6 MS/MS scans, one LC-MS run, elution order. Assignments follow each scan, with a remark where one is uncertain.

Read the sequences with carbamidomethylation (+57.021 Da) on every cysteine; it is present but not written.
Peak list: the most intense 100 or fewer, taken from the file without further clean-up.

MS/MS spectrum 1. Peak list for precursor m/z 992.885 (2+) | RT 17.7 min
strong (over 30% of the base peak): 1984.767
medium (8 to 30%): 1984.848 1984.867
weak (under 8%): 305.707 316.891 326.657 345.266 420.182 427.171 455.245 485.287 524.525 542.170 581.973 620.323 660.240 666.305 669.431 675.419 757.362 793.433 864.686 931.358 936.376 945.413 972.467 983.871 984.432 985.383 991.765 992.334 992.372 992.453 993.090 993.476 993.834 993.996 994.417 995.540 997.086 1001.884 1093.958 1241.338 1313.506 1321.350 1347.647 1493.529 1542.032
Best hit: DCHEEVY[+79.9663]AGSHQYPGR
Conf.: 35%
Next best: DCHEEVYAGS[+79.9663]HQYPGR [20%]
Positional isomers that this scan does not fully resolve.
Fragment annotation, taking the likeliest candidate:
542.170  b4+
620.323  y5+
757.362  y6+
972.467  y9+
983.871  precursor-H2O++
1493.529  b12+
1984.767  precursor+

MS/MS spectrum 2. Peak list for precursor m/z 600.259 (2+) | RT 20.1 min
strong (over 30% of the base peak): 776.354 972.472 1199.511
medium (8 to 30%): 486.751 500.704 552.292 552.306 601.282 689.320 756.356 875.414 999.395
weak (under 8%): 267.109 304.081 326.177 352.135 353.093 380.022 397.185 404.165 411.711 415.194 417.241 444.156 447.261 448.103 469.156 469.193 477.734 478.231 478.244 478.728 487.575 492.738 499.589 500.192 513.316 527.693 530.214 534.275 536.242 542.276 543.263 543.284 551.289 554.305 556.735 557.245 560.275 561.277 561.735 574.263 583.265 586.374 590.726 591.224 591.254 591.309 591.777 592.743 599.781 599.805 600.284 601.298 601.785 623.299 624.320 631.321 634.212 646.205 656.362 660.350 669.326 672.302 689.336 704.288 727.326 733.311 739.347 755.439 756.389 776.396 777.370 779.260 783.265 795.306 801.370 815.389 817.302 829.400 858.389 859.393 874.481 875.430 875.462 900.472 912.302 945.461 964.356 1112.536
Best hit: SLY[+79.9663]SDHELR
Conf.: 90%
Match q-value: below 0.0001
Fragment annotation:
417.241  y3+
500.192  y7++
554.305  y4+
556.735  y8++
591.254  precursor-H2O++
646.205  b5+
669.326  y5+
756.356  y6+
783.265  b6+
912.302  b7+
999.395  y7+

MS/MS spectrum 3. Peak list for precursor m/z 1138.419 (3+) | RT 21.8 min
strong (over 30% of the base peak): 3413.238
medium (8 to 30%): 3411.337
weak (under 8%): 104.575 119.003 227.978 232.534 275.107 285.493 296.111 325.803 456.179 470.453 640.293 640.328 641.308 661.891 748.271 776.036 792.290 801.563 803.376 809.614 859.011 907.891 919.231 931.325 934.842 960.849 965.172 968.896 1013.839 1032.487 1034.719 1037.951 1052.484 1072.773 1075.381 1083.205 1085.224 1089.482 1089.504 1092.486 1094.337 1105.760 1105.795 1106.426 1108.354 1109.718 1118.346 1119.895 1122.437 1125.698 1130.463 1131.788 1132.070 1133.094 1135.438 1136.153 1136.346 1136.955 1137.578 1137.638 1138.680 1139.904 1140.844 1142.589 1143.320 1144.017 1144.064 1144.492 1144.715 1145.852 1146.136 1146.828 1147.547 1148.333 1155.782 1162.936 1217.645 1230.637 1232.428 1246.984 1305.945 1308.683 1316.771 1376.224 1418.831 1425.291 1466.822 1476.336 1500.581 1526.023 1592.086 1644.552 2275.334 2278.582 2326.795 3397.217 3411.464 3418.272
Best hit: unidentified

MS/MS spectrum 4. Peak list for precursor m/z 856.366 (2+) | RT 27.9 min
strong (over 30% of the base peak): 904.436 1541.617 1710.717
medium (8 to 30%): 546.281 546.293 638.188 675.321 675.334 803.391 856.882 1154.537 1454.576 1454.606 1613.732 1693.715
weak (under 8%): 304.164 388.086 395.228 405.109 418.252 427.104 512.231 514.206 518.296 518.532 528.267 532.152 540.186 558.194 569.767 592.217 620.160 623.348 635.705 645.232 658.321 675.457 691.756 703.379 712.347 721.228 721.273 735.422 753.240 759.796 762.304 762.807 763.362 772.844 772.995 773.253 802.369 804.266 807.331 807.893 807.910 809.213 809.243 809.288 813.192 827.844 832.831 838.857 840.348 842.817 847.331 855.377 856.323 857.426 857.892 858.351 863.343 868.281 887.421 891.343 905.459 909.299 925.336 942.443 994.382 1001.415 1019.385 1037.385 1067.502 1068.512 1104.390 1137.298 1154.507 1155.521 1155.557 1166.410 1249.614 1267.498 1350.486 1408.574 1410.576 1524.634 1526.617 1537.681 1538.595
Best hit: GISGY[+79.9663]SYTQEELER
Conf.: 99%
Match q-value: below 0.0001
Fragment annotation:
304.164  y2+
528.267  y4-H2O+
540.186  b5-H2O+
546.293  y4+
558.194  b5+
645.232  b6+
675.334  y5+
762.304  y12-H2O++
762.807  y12-NH3++
803.391  y6+
827.844  y13++
887.421  y7-NH3+
891.343  b8-H2O+
904.436  y7+
1019.385  b9-H2O+
1037.385  b9+
1067.502  y8+
1068.512  y8+ 13C
1154.537  y9+
1408.574  b12+
1454.576  y11+
1541.617  y12+

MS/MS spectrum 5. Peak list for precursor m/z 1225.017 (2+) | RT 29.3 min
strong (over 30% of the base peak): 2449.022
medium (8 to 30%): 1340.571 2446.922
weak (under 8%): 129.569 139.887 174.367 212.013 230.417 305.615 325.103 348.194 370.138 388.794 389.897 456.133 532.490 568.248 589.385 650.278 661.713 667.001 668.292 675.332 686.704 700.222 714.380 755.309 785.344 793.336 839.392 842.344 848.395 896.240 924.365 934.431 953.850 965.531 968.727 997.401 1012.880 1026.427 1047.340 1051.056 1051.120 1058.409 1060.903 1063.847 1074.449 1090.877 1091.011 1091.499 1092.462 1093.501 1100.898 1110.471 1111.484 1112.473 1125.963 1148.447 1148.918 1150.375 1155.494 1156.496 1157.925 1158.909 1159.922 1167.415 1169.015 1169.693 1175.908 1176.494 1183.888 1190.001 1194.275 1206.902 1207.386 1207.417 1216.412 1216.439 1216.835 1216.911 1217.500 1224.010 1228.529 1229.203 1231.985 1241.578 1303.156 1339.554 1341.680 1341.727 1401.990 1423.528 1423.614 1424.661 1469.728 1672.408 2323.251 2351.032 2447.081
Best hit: YLAEDSNMSVPSEPSSPQSS[+79.9663]TR
Conf.: 30%
Next best: YLAEDSNMSVPSEPSSPQS[+79.9663]STR [25%]; YLAEDSNMSVPSEPSSPQSST[+79.9663]R [15%]; YLAEDSNMSVPSEPSS[+79.9663]PQSSTR [15%]
Positional isomers that this scan does not fully resolve.
Fragment annotation, taking the likeliest candidate:
348.194  b3+
755.309  y6+
793.336  b7+
842.344  y7+
924.365  b8+
1026.427  y9+
1092.462  b10-H2O+
1110.471  b10+
1111.484  b10+ 13C
1241.578  y12-H3PO4+
1339.554  y12+
1423.614  b13+
2449.022  precursor+

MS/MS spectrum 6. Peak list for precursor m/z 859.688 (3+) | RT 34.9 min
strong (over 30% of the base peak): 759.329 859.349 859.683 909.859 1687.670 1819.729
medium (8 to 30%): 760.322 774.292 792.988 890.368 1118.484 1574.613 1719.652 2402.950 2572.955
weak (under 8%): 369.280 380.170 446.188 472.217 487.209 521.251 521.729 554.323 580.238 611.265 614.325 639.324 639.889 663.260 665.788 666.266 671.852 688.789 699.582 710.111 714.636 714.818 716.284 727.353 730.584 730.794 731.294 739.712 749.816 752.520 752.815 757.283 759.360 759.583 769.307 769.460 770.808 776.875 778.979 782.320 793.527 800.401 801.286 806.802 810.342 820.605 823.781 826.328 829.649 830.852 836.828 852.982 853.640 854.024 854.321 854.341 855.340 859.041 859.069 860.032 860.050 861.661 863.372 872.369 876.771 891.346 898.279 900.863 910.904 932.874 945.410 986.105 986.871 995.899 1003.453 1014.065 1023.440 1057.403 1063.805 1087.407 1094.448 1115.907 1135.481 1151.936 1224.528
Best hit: GRPY[+79.9663]GYPAVCEEDLMPEDDQR
Conf.: 60%
Next best: GRPYGY[+79.9663]PAVCEEDLMPEDDQR [30%]
Positional isomers that this scan does not fully resolve.
Fragment annotation, taking the likeliest candidate:
380.170  y6++
688.789  y11++
757.283  b6-NH3+
759.329  y6+
774.292  b6+
854.024  precursor-NH3+++
854.321  b7-NH3+
859.683  precursor+++
872.369  y7-H2O+
890.368  y7+
900.863  b15-H2O++
909.859  b15++
1003.453  y8+
1023.440  b9-H2O+
1118.484  y9+
1574.613  b13+
1687.670  b14+
2402.950  b20+

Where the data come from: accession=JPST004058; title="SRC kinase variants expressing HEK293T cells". The material is from Homo sapiens. HEK293T cells expressing GFP-fused SRC kinase domain variants were compared with GFP-only control cells. Phosphopeptides were enriched and analysed by phosphoproteomics to study the effects of the variants. The proteins underwent trypsin digestion.